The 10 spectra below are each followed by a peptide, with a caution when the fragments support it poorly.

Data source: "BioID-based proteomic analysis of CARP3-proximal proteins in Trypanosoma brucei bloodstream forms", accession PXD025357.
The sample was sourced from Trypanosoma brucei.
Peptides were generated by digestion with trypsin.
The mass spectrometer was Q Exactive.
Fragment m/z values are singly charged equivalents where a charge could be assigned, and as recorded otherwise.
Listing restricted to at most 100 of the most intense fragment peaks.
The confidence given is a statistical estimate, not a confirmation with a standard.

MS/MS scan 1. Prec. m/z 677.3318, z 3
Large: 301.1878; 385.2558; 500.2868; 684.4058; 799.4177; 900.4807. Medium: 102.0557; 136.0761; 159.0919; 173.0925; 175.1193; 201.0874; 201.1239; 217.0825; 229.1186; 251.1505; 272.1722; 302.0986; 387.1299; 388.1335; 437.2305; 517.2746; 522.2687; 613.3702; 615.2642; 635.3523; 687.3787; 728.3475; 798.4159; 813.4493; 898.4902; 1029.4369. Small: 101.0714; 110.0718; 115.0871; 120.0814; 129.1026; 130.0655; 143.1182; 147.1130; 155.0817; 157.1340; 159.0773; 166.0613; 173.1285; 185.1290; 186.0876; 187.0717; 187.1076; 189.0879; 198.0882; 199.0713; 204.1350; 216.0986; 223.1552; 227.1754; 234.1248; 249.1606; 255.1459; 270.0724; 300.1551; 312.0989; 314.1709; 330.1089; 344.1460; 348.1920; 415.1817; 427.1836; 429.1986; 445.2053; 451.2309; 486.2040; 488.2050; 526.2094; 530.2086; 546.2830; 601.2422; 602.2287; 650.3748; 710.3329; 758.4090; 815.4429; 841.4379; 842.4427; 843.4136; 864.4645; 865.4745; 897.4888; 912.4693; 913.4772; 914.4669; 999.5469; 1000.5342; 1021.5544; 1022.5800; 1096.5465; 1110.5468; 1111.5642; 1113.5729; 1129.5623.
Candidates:
* AELDDALDADVSEALDLPR picked at isotope +2	near certain
Modifications: none
Formula: C85H138N22O35
Protein's organism: Trypanosoma brucei
Peaks accounted for:
y1: 175.1193
y2: 272.1722
y3: 385.2558
y4: 500.2868
y5: 613.3702
y6: 684.4058
y7: 813.4493
y8: 900.4807
y9: 999.5469
b2: 201.0874
b3: 314.1709
b4: 429.1986
b6: 615.2642
b7: 728.3475
b10: 1029.4369
y2-NH3: 255.1459
b5-H2O: 526.2094
b7-H2O: 710.3329
a2: 173.0925
int. DAL: 300.1551
int. DDA: 302.0986
int. LDD: 344.1460
int. LDDA: 415.1817
imm E: 102.0557

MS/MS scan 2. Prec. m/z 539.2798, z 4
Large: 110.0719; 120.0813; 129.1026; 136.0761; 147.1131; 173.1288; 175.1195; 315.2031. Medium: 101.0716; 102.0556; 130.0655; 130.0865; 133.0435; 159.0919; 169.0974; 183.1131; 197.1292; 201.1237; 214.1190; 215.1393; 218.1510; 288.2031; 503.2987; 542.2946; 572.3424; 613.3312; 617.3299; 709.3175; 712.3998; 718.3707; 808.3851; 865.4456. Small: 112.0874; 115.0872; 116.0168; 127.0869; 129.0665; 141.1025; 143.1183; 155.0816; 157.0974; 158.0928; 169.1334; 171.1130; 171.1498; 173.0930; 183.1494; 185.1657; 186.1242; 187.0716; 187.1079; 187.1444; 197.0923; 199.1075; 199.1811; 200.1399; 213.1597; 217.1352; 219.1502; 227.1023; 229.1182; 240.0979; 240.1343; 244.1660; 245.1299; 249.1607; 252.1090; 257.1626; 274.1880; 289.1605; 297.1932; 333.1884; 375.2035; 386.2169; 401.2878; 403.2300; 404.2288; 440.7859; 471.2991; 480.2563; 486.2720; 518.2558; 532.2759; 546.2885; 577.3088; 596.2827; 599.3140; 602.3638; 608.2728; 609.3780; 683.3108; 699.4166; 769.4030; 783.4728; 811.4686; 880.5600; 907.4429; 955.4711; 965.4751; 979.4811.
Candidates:
* KQFVVEVNHPGWC(cam)GTVPAK picked at isotope +1	very likely
Modifications: carbamidomethylation on C13
Formula: C98H149N27O26S
Protein's organism: Trypanosoma brucei
Peaks accounted for:
y1: 147.1131
y2: 218.1510
y3: 315.2031
y6: 572.3424
b2: 257.1626
b3: 404.2288
b4: 503.2987
b5: 602.3638
y1-H2O: 129.1026
y1-NH3: 130.0865
y2-H2O: 200.1399
y2-NH3: 201.1237
y3-H2O: 297.1932
y5-H2O++: 249.1607
y11-H2O++: 596.2827
b2-NH3: 240.1343
b3-H2O: 386.2169
b4-NH3: 486.2720
precursor+++: 718.3707
int. QFV: 375.2035
imm Q: 101.0716
imm E: 102.0556
imm H: 110.0719
imm F: 120.0813
imm C(cam): 133.0435
imm W: 159.0919

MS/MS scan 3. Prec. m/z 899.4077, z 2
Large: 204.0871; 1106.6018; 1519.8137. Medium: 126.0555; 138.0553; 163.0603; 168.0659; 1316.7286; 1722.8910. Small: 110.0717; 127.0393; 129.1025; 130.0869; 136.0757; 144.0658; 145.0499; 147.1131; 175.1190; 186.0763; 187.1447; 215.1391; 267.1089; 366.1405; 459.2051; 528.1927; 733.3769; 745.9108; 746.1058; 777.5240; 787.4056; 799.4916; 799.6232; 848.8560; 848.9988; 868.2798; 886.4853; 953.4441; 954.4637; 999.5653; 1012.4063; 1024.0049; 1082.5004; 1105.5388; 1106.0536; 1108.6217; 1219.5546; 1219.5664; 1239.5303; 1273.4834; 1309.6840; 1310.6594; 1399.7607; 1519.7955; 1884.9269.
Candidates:
* TLEDVNINM(ox)C(cam)ESVEK picked at isotope +1	likely
Peaks accounted for:
y1: 147.1131
y8: 1012.4063
y10: 1239.5303
b2: 215.1391
b4: 459.2051
y1-H2O: 129.1025
y1-NH3: 130.0869
a2: 187.1447

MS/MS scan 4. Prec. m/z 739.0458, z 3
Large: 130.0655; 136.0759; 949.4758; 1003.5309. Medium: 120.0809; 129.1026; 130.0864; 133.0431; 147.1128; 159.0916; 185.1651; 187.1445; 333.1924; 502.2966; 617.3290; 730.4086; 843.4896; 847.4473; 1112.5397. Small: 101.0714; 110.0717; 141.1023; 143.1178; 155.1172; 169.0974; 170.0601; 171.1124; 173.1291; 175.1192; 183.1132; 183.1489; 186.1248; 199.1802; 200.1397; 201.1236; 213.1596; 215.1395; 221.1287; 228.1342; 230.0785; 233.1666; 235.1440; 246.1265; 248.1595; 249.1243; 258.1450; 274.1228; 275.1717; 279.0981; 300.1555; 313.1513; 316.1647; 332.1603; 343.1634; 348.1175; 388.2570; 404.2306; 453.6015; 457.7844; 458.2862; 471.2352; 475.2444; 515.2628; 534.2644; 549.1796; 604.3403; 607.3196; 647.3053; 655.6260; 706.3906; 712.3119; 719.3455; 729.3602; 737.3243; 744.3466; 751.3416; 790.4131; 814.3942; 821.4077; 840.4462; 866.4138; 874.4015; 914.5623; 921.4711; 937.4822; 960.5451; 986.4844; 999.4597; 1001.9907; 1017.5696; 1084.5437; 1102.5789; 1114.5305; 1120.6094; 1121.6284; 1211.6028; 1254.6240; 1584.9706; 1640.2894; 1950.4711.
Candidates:
* VLDAAHVDQYVC(cam)LIDNIQK picked at isotope +1	near certain
Modifications: carbamidomethylation on C12
Formula: C97H156N26O31S
Protein's organism: Trypanosoma brucei
Peaks accounted for:
y1: 147.1128
y2: 275.1717
y3: 388.2570
y4: 502.2966
y5: 617.3290
y6: 730.4086
y7: 843.4896
y8: 1003.5309
y9: 1102.5789
b2: 213.1596
b6: 607.3196
b7: 706.3906
b8: 821.4077
b9: 949.4758
b9++: 475.2444
b10: 1112.5397
b11: 1211.6028
y1-H2O: 129.1026
y1-NH3: 130.0864
y2-NH3: 258.1450
y5-H2O++: 300.1555
y8-NH3: 986.4844
b14-H2O++: 790.4131
a2: 185.1651
a10: 1084.5437
int. NI-CO: 200.1397
int. NI: 228.1342
int. DN: 230.0785
int. C(cam)L-CO: 246.1265
int. C(cam)L: 274.1228
int. VDQ: 343.1634
imm Q: 101.0714
imm H: 110.0717
imm C(cam): 133.0431
imm Y: 136.0759

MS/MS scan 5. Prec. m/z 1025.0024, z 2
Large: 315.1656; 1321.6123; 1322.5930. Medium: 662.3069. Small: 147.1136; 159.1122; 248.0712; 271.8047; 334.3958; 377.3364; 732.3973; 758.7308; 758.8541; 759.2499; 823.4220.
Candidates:
* SVQLEGIPQSAFEGGSANEK picked at isotope +1	toss-up
Peaks accounted for:
y1: 147.1136
y7: 662.3069
y13: 1321.6123
b3: 315.1656
a2: 159.1122

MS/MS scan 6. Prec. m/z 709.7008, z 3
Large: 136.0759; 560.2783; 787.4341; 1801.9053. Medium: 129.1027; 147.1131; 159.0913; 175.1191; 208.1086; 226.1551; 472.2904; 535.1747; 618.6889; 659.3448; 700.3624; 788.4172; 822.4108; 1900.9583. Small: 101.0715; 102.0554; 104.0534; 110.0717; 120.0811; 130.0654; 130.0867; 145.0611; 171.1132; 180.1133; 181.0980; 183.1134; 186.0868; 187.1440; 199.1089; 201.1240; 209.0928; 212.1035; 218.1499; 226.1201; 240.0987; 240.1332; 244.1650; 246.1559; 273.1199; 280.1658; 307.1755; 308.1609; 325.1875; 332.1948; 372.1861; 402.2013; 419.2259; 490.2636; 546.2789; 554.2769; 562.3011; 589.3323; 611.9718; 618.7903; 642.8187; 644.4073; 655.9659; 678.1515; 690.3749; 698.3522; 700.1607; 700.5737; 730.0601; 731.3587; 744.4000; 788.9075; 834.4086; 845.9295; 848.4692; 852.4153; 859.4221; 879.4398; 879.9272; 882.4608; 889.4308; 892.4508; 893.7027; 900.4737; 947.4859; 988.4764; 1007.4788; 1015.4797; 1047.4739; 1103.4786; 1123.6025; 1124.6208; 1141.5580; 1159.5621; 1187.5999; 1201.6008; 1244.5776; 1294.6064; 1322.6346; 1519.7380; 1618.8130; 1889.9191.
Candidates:
* QPVPESRPTPSYPTVASNAK picked at isotope +1	near certain
Modifications: none
Formula: C93H148N26O31
Protein's organism: Trypanosoma brucei
Peaks accounted for:
y1: 147.1131
y2: 218.1499
y3: 332.1948
y4: 419.2259
y5: 490.2636
y6: 589.3323
y7: 690.3749
y8: 787.4341
y15++: 788.4172
y17: 1801.9053
y18: 1900.9583
b2: 226.1201
b3: 325.1875
y1-H2O: 129.1027
y1-NH3: 130.0867
y2-NH3: 201.1240
y4-NH3: 402.2013
y17-H2O++: 892.4508
b2-H2O: 208.1086
b2-NH3: 209.0928
b3-H2O: 307.1755
b3-NH3: 308.1609
b11-NH3: 1159.5621
b12-NH3: 1322.6346
b14-H2O: 1519.7380
b15-H2O: 1618.8130
b16-NH3++: 845.9295
b17-NH3++: 889.4308
a1: 101.0715
int. VA: 171.1132
int. PT-H2O: 181.0980
int. NA: 186.0868
int. PT: 199.1089
int. ASN: 273.1199
int. VASN: 372.1861
imm E: 102.0554
imm Y: 136.0759

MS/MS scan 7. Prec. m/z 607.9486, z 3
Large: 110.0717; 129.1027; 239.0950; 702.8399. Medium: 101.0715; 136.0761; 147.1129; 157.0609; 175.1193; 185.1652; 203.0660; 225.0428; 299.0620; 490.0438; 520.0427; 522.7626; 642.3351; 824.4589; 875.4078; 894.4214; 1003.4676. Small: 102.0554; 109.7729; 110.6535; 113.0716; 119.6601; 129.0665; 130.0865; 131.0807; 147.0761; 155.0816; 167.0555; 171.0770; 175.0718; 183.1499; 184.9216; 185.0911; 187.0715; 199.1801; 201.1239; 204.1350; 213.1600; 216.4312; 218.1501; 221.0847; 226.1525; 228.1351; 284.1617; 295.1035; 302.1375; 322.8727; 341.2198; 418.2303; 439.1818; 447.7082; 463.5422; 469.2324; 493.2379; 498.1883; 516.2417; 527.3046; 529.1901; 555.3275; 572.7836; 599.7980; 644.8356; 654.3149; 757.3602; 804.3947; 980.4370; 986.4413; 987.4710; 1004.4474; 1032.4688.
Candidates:
* SDVDPYLHHDTQHTR picked at isotope +1	near certain
Modifications: none
Formula: C77H113N25O27
Protein's organism: Trypanosoma brucei
Peaks accounted for:
y1: 175.1193
y5: 642.3351
y6: 757.3602
y7: 894.4214
y7++: 447.7082
y8++: 516.2417
y9++: 572.7836
y10++: 654.3149
y11++: 702.8399
b2: 203.0660
b3: 302.1375
a2: 175.0718
imm Q: 101.0715
imm H: 110.0717
imm Y: 136.0761

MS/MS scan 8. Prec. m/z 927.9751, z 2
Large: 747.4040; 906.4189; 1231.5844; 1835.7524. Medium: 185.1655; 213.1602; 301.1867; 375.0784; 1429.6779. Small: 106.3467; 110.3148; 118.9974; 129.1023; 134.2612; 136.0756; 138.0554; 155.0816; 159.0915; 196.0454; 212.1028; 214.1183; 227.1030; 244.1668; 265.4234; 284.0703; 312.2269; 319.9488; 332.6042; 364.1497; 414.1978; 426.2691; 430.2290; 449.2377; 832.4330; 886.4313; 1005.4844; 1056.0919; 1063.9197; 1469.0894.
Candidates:
* LVVNPTPEVPTSGN(deam)SNTK	likely
Peaks accounted for:
y4: 449.2377
y9: 906.4189
y10: 1005.4844
y12: 1231.5844
y14: 1429.6779
b2: 213.1602
b3: 312.2269
b4: 426.2691
y1-H2O: 129.1023
a2: 185.1655

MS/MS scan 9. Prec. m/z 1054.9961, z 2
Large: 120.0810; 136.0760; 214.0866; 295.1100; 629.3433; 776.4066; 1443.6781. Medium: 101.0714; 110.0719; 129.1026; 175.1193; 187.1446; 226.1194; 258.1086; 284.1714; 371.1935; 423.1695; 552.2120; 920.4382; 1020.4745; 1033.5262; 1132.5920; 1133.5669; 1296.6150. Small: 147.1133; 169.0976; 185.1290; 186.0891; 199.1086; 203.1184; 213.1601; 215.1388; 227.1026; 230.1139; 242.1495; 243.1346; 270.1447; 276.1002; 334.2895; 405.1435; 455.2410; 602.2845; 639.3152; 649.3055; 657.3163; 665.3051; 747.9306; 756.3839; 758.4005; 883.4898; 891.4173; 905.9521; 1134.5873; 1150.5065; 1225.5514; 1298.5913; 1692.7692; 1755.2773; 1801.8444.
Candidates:
* FM(ox)QEIFYIEDFPTFHK picked at isotope +1	near certain
Modifications: oxidation on M2
Formula: C102H138N20O27S
Protein's organism: Trypanosoma brucei
Peaks accounted for:
y1: 147.1133
y2: 284.1714
y5: 629.3433
y6: 776.4066
y8: 1020.4745
y9: 1133.5669
y10: 1296.6150
y11: 1443.6781
b2: 295.1100
b3: 423.1695
b4: 552.2120
b5: 665.3051
y1-H2O: 129.1026
y6-H2O: 758.4005
int. PT: 199.1086
int. EI-CO: 215.1388
int. QE-CO: 230.1139
int. EI: 243.1346
int. QE: 258.1086
int. M(ox)Q: 276.1002
int. QEI: 371.1935
int. M(ox)QE: 405.1435
imm Q: 101.0714
imm H: 110.0719
imm F: 120.0810
imm Y: 136.0760

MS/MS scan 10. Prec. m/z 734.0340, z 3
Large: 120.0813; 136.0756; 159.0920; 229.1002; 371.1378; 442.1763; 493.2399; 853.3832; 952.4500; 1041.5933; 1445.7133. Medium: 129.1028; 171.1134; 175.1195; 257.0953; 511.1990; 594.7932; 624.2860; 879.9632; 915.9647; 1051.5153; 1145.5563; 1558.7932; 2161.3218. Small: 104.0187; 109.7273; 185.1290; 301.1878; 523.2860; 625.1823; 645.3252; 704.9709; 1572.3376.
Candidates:
* C(pyrocam)INASLLSLGHVVSC(cam)LSSGSR	likely
Peaks accounted for:
y1: 175.1195
y5: 493.2399
y8: 853.3832
y9: 952.4500
y10: 1051.5153
y11++: 594.7932
y14: 1445.7133
y15: 1558.7932
y17++: 879.9632
b2: 257.0953
b3: 371.1378
b4: 442.1763
b5-H2O: 511.1990
b6-H2O: 624.2860
a2: 229.1002
int. LG: 171.1134